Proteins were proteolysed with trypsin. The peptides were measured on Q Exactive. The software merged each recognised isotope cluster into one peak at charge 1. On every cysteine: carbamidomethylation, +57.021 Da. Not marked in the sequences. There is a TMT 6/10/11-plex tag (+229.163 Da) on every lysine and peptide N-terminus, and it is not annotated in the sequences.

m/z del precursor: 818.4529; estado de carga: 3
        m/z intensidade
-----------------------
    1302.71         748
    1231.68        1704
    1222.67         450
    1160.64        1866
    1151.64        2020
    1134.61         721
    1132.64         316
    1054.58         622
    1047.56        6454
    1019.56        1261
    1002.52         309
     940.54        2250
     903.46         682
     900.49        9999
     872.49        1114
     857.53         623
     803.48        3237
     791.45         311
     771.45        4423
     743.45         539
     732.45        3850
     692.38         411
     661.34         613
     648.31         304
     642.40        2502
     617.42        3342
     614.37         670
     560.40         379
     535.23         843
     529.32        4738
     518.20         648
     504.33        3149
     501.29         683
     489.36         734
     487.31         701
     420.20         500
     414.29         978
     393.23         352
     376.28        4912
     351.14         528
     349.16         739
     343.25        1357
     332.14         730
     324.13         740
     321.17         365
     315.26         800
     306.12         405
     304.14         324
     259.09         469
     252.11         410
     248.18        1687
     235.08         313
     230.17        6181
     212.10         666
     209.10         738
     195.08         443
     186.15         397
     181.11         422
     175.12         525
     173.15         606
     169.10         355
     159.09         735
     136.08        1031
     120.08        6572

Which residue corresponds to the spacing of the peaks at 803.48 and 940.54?
The gap equals 137.06 and corresponds to histidine (H), which has a residue mass of 137.06.

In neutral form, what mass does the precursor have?
The m/z less the proton mass (1.00728), all multiplied by 3, is 2452.337 Da.

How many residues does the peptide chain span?
The peptide is 18 residues long.

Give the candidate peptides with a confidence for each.
1) LADLEEFIAAPNHADIQK (0.99)

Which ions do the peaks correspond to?
y1 (376.28) | y2 (504.33) | y3 (617.42) | y4 (732.45) | y5 (803.48) | y6 (940.54) | y7 (1054.58) | y8 (1151.64) | y9 (1222.67) | b1 (343.25) | b2 (414.29) | b3 (529.32) | b4 (642.40) | b5 (771.45) | b6 (900.49) | b7 (1047.56) | b8 (1160.64) | b9 (1231.68) | b10 (1302.71) | y2-NH3 (487.31) | y8-NH3 (1134.61) | a1 (315.26) | a5 (743.45) | a6 (872.49) | a7 (1019.56) | a8 (1132.64) | int(AP) (169.10) | int(HA-CO) (181.11) | int(HA) (209.10) | int(PN) (212.10) | int(NH) (252.11) | int(EE) (259.09) | int(HAD) (324.13) | int(PNH) (349.16) | int(APNH) (420.20) | int(PNHAD) (535.23) | int(PNHADI) (648.31) | immonium F (120.08) | intact tag (230.17)

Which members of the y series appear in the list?
y1, y2, y3, y4, y5, y6, y7, y8 and y9.

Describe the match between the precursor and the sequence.
m/z calculated: 818.4529. Resulting error: 0.0 ppm.

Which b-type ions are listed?
b1, b2, b3, b4, b5, b6, b7, b8, b9 and b10.